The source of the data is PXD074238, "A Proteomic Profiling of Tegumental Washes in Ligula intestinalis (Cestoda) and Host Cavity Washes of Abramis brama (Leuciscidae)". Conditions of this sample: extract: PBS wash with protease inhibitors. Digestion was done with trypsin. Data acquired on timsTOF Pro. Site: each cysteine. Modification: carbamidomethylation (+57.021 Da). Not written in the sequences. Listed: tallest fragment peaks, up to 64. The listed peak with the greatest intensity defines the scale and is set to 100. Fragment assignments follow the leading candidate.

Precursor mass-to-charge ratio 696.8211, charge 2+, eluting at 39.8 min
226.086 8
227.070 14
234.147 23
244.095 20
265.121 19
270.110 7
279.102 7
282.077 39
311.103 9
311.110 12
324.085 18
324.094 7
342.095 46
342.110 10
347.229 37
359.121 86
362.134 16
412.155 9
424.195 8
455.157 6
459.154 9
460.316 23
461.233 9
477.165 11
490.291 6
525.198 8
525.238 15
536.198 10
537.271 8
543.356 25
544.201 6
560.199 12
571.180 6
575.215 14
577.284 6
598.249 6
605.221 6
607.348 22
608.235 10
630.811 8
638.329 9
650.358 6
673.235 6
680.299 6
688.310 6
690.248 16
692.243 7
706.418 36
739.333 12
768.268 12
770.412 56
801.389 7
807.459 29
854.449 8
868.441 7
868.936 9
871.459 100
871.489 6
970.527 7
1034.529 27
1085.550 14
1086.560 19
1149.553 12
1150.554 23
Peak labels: 234.147 is y2 +SK; 347.229 is y3 +L; 460.316 is y4 +I; 607.348 is y5 +M[Oxidation]; 770.412 is y6 +Y; 871.459 is y7 +T; 1034.529 is y8 +Y; 1149.553 is y9 +D; 244.095 is b2 +DQ; 359.121 is b3 +D; 543.356 is y5-CH4SO; 706.418 is y6-CH4SO; 807.459 is y7-CH4SO; 854.449 is y7-NH3; 970.527 is y8-CH4SO; 1085.550 is y9-CH4SO; 226.086 is b2-H2O; 227.070 is b2-NH3; 342.095 is b3-NH3; 605.221 is b5-H2O; 688.310 is parent-NH3^2; 265.121 is YT internal; 311.110 is YM[Oxidation] internal; 412.155 is TYM[Oxidation] internal; 424.195 is YM[Oxidation]I internal; 525.238 is TYM[Oxidation]I internal; 575.215 is YTYM[Oxidation] internal; 1086.560 is y9-CH4SO isotope
Interpretation: DQDYTYM[Oxidation]ILSK, 99%
Modifications: oxidation on M7; Elemental formula: C61H93N13O22S; Calculated mass: 1391.6279 Da; Precursor mass error: -0.2 ppm; Order not fixed by the main ion series: D1-Q2, S10-K11